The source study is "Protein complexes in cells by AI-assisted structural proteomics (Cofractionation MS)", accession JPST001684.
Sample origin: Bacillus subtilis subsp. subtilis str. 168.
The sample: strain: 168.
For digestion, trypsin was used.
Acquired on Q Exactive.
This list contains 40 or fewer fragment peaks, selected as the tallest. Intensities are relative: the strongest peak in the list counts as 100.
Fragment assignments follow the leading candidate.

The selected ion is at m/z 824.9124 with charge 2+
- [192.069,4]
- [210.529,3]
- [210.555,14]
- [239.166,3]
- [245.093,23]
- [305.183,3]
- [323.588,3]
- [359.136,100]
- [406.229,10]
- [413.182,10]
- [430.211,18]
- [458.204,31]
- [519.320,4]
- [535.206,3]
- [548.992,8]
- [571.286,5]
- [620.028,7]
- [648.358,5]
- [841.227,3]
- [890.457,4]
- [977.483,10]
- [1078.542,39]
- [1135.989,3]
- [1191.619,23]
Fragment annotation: y3 +GTK = 305.183 | y4 +T = 406.229 | y5 +I = 519.320 | y6 +E = 648.358 | y9 +NGA = 890.457 | y10 +S = 977.483 | y11 +T = 1078.542 | y12 +L = 1191.619 | b2 +FN(-nh3) = 245.093 | b3 +N = 359.136 | b4 +V = 458.204 | b5 +L = 571.286 | a4 = 430.211
Peptide call: FN(-nh3)NVLTSNGAEITGTK, leaning, 65% / FNN(-nh3)VLTSNGAEITGTK, doubtful, 5%